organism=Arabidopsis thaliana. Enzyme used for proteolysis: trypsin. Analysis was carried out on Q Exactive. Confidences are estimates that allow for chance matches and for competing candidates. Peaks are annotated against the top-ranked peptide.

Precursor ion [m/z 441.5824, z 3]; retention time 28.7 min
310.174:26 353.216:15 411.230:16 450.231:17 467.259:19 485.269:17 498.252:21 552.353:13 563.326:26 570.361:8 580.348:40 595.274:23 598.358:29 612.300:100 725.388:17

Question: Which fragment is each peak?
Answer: 310.17: y2 | 411.23: y3 | 498.25: y4 | 612.30: y5 | 725.39: y6 | 485.27: b4 | 598.36: b5 | 595.27: y5-NH3 | 353.22: b3-H2O | 467.26: b4-H2O | 580.35: b5-H2O | 570.36: a5

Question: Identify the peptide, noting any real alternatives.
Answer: EKLNLINSTYK
Confidence: 0.99